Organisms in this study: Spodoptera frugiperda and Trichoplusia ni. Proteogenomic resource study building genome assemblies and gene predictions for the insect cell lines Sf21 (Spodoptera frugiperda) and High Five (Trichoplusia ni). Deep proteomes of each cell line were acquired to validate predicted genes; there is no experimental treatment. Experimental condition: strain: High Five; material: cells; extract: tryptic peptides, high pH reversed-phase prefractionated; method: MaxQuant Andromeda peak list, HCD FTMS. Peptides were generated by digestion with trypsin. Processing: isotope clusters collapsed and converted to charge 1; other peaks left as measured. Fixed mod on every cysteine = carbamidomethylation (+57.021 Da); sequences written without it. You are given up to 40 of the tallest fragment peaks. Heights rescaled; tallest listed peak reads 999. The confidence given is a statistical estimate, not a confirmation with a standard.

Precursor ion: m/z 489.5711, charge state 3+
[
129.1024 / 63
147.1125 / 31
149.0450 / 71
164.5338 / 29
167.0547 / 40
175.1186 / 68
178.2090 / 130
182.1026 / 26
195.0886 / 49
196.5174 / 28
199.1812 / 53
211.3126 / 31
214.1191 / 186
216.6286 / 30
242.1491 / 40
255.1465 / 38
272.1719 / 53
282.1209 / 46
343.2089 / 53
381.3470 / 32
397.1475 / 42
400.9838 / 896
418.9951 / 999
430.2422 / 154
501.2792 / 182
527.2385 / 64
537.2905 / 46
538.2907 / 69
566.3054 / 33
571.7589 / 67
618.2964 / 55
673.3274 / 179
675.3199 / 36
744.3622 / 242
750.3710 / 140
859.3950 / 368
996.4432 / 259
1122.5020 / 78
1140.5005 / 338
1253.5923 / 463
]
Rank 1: GGVLSGHDAGDASAPR
How sure: very high
Not ruled out: -
Mods: none
Theoretical neutral mass: 1465.6910 Da
Mass error: +0.3 ppm
Matched intensity: 50%
Organism: Trichoplusia ni
Order taken from the database: G1-V3, G10-D11
Fragment assignments: 1253.5923 y13, 859.3950 y9, 1140.5005 y12, 996.4432 y10, 744.3622 y8, 214.1191 b3, 501.2792 y5, 673.3274 y7, 430.2422 y4, 1122.5020 y12-H2O, 175.1186 y1, 527.2385 y11²⁺, 618.2964 y13-H2O²⁺, 272.1719 y2, 343.2089 y3, 195.0886 int GH, 282.1209 int SGH, 397.1475 int SGHD, 255.1465 y2-NH3